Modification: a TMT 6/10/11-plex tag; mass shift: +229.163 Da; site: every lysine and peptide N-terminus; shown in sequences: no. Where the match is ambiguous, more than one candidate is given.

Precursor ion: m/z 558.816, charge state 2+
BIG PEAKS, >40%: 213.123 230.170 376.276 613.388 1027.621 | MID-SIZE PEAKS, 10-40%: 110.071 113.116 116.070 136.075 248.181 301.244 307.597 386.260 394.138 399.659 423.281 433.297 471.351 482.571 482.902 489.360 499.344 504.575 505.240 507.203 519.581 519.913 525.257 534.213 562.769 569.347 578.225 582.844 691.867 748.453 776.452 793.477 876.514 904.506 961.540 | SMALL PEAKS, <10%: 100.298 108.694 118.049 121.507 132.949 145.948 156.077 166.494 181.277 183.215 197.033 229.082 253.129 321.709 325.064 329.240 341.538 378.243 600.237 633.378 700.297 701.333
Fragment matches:
116.070,y(1)+ +P
213.123,y(2)+ +P
329.240,b(1)+ +V
386.260,b(2)+ +G
499.344,b(3)+ +I
613.388,b(4)+ +N
776.452,b(5)+ +Y
904.506,b(6)+ +Q
301.244,a(1)+
471.351,a(3)+
748.453,a(5)+
876.514,a(6)+
136.075,Imm-Y
230.170,whole tag
Possible identities:
1. VGINYQPP | near certain, 99%
Modified residues: only the fixed ones | Molecular formula: C49[13C]4H82N11[15N]O14 | Theoretical neutral mass: 1115.6178 Da | Explained intensity: 41% | Cleavage: one end was not made by the enzyme

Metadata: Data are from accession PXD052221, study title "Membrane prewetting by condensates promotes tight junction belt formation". This one is from Canis lupus familiaris. Experimental condition: strain: MDCK-II. Digestion protease: trypsin. Acquired on Orbitrap Fusion Lumos.